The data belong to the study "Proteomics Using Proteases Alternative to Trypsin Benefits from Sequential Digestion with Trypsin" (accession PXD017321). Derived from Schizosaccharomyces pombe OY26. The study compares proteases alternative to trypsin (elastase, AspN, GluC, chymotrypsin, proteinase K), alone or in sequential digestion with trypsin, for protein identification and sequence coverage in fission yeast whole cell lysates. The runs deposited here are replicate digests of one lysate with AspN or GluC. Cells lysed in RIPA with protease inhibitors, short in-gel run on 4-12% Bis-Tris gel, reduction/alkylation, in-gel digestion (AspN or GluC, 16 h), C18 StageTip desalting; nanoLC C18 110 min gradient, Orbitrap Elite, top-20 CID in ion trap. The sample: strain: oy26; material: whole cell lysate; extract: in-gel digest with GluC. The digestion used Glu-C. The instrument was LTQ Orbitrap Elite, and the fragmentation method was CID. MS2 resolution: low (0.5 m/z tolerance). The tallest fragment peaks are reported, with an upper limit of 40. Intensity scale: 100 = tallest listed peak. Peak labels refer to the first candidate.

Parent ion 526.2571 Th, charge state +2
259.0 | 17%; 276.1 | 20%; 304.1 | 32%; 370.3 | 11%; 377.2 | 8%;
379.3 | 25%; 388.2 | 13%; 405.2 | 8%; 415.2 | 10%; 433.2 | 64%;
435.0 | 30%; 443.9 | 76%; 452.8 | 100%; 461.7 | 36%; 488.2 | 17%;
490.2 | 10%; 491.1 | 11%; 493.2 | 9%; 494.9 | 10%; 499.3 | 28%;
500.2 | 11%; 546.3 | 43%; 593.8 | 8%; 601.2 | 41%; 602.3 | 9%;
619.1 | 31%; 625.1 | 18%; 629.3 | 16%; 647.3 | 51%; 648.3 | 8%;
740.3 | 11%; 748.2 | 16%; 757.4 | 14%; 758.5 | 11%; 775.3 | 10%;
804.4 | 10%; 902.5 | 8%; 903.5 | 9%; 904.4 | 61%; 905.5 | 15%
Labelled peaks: 259.0 b2-H2O; 304.1 y2; 377.2 a3; 388.2 y6^2 or b3-NH3; 405.2 b3; 415.2 y3-H2O; 433.2 y3; 452.8 b7^2 or y7-H2O^2; 461.7 y7^2; 488.2 b4-H2O; 546.3 y4; 601.2 b5-H2O; 602.3 b5-H2O+i; 629.3 y5-H2O; 647.3 y5; 648.3 y5+i; 748.2 b6; 775.3 y6; 904.4 b7; 905.5 b7+i
Sequence: (ac)-SFQTLERE
Confidence in the match: almost certain, 99%
Next best: n/a
Molecular formula: C45H70N12O17; Monoisotopic mass: 1050.4982 Da; Backbone bonds with an ion: 7 of 7; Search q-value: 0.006; From protein: Probable DNA-directed RNA polymerase I subunit RPA2 (rpa2, Q9P7X8); Residues: 2-9; Species: Schizosaccharomyces pombe